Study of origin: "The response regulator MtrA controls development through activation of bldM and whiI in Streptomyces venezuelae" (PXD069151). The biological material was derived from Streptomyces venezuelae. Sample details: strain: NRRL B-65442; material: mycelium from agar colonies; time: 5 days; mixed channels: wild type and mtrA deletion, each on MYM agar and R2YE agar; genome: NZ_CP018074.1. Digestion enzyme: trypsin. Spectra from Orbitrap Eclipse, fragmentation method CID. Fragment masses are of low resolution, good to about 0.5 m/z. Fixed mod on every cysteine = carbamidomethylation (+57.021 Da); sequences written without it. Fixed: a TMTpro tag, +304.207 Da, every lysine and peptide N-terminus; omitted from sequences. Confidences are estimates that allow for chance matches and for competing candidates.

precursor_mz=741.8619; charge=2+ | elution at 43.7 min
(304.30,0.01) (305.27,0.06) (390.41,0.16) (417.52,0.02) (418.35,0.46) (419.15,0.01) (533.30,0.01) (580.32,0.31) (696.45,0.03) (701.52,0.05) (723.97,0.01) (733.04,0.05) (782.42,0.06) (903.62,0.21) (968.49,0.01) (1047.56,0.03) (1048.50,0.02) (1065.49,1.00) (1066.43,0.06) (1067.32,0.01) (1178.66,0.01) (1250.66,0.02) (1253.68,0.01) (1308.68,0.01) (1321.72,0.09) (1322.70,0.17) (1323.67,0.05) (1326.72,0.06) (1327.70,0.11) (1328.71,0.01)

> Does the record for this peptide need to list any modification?
The answer is no.

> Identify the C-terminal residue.
Arginine [R].

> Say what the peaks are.
580.32 (y5+) | 782.42 (y7+ +SD) | 1065.49 (y10+ +PGE) | 418.35 (b1+ +I) | 701.52 (b4+ +PGE) | 903.62 (b6+ +SD) | 1308.68 (b10+) | 390.41 (a1+) | 733.04 (prec-H2O++) | 1066.43 (y10+ M+1)

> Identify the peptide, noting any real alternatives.
- IPGESDGSCTR | 0.99